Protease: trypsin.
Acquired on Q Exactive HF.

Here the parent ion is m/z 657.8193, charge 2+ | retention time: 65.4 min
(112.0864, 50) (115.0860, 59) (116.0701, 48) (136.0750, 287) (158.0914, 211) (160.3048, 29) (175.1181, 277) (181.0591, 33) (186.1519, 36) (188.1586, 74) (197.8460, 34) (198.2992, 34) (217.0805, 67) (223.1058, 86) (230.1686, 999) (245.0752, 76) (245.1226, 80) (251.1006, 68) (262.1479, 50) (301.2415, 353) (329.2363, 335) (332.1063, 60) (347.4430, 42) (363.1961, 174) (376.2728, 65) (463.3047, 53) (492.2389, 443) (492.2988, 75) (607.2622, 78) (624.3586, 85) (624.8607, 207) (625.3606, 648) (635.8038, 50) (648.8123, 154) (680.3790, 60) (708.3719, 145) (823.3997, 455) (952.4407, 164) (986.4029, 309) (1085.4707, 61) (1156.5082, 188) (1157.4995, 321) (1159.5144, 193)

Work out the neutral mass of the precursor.
1313.624 Da, found by subtracting 1.00728 from the m/z and multiplying the difference by 2.

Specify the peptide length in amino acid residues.
It contains 9 residues.

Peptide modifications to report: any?
Yes, the peptide is modified: a TMT 6/10/11-plex tag on the N-terminus.

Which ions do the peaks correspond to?
175.12 y1 | 262.15 y2 | 363.20 y3 | 492.24 y4 | 607.26 y5 | 986.40 y8 | 329.24 b1 | 492.30 b2 | 708.37 b4 | 823.40 b5 | 952.44 b6 | 158.09 y1-17 | 245.12 y2-17 | 301.24 a1 | 680.38 a4 | 648.81 prec-18^2+ | 217.08 internal SE | 223.11 internal YS-28 | 245.08 internal ED | 251.10 internal YS | 332.11 internal SED | 112.09 immonium R-17 | 136.08 immonium Y | 230.17 tag ion

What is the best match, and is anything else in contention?
(+229.16)-VYSEDETSR
Confidence: 99%
Other candidates: none in contention

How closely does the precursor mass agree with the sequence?
The m/z calculates to 657.8224, so the error is -4.7 ppm.

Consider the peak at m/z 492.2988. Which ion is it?
m/z 492.2988 is labelled b2, which refers to the first 2 residues (VY), charge 1+.

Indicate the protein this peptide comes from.
Growth factor receptor-bound protein 14 (Grb14, Q9JLM9, Mus musculus), residues 110 to 118; number of other genes with the same peptide: 1.

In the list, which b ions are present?
b1, b2, b4, b5 and b6.